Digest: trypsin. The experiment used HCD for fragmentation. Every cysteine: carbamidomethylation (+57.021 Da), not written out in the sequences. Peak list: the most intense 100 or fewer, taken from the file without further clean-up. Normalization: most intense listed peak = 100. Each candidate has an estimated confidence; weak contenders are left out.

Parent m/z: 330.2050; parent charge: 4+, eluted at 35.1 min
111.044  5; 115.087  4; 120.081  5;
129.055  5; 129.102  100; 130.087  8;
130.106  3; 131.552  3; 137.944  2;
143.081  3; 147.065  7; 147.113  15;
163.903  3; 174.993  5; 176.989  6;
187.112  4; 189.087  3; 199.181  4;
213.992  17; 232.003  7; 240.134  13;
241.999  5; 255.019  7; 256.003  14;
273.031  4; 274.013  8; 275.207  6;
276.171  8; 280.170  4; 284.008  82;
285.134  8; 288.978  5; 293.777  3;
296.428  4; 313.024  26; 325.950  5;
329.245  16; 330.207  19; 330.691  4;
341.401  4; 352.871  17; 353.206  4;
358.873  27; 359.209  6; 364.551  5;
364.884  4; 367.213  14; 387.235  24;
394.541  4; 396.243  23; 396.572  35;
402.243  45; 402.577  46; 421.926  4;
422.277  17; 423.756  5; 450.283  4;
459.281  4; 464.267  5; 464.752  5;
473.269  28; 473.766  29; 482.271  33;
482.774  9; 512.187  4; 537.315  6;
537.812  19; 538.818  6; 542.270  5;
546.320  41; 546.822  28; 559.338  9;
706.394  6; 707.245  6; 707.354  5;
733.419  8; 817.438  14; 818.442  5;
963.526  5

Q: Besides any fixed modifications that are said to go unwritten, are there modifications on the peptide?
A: No, none to report.

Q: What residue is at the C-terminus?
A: K, that is, lysine.

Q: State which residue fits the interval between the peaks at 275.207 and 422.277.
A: The difference is 147.070, which corresponds to phenylalanine (F), residue mass 147.068.

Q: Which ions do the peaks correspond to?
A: y1 +K at 147.113; y2 +K at 275.207; y3 +F at 422.277; y4 +H at 559.338; y4++ at 280.170; y4+++ at 187.112; y5 +F at 706.394; y7 +EK at 963.526; y7++ at 482.271; y8++ +K at 546.320; y8+++ at 364.551; y9+++ +L at 402.243; y1-H2O at 129.102; y1-NH3 at 130.087; y7-H2O++ at 473.269; y7-NH3++ at 473.766; y8-H2O++ at 537.315; y8-NH3++ at 537.812; a2 at 199.181; precursor-NH3++++ at 325.950; precursor++++ at 330.207; int. EKFH at 542.270; imm. F at 120.081; y1-H2O 13C at 130.106; y8+++ 13C at 364.884; y9+++ 13C at 402.577; y7++ 13C at 482.774; y8++ 13C at 546.822

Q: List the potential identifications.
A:
1) LLKEKFHFKK (0.99)